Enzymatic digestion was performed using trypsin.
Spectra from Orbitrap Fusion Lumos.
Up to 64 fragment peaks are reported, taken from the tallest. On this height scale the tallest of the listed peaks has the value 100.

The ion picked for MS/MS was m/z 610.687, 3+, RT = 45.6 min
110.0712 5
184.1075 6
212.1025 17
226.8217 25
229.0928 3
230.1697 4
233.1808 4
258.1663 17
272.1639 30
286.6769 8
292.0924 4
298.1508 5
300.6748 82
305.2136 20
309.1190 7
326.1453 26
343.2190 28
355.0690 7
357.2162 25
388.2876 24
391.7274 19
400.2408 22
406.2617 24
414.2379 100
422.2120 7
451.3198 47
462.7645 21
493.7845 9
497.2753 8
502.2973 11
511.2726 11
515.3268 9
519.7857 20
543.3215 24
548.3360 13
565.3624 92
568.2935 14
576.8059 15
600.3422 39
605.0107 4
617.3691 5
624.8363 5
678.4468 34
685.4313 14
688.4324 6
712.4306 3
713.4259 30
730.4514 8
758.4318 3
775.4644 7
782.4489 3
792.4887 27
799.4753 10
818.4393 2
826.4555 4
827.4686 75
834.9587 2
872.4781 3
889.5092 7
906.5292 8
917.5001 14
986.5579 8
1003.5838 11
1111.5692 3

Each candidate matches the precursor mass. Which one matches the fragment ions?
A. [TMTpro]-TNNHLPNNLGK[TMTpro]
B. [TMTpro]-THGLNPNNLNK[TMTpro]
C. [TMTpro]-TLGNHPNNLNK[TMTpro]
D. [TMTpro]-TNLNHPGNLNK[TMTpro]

Answer: B
Per candidate, the matched b and y ions number 2 for A, 19 for B, 13 for C and 7 for D.

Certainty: very strong
Ions assigned: 110.07 [H immonium] | 184.11 [int. NP-CO] | 212.10 [int. NP] | 229.09 [int. NN] | 272.16 [b2^2] | 300.67 [b3^2] | 305.21 [whole tag] | 326.15 [int. NPN] | 357.22 [b4^2] | 406.26 [b1] | 414.24 [b5^2] | 422.21 [int. HGLN] | 451.32 [y1] | 462.76 [b6^2] | 493.78 [y6-NH3^2] | 502.30 [y6^2] | 511.27 [b7-NH3^2] | 515.33 [a2] | 519.79 [b7^2] | 543.32 [b2] | 548.34 [y2-NH3] | 565.36 [y2] | 568.29 [b8-NH3^2] | 576.81 [b8^2] | 600.34 [b3] | 605.01 [prec-NH3^3] | 624.84 [b9-NH3^2] | 678.45 [y3] | 685.43 [a4] | 713.43 [b4] | 775.46 [y4-NH3] | 792.49 [y4] | 799.48 [a5] | 827.47 [b5] | 889.51 [y5-NH3] | 906.53 [y5] | 986.56 [y6-NH3] | 1003.58 [y6]